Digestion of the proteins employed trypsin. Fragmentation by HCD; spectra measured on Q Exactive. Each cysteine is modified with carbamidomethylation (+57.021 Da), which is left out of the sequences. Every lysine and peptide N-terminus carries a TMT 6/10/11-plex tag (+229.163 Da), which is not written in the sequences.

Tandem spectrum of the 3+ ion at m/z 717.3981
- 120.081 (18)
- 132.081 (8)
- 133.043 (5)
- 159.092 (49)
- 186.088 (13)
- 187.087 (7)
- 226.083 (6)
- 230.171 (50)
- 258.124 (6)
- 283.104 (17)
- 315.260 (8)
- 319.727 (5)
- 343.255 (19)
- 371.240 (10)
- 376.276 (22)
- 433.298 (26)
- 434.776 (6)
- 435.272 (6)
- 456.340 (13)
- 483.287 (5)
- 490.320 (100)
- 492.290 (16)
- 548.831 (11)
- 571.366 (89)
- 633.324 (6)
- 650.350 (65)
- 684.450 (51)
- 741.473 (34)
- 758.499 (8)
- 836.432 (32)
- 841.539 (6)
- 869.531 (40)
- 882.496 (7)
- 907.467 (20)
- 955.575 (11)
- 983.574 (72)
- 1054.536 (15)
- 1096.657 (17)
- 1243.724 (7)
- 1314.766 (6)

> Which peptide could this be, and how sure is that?
ILDLGQNIFAWCGGK [0.99]

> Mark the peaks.
mz,ion
376.276,y1
433.298,y2
490.320,y3
650.350,y4
836.432,y5
907.467,y6
1054.536,y7
343.255,b1
456.340,b2
571.366,b3
684.450,b4
741.473,b5
869.531,b6
983.574,b7
1096.657,b8
1243.724,b9
1314.766,b10
633.324,y4-17
315.260,a1
841.539,a6
955.575,a7
186.088,internal GQ
258.124,internal AW
120.081,imm F
133.043,imm C(cam)
159.092,imm W
230.171,cleaved tag

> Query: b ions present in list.
b1, b2, b3, b4, b5, b6, b7, b8, b9 and b10.

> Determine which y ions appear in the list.
y1, y2, y3, y4, y5, y6 and y7.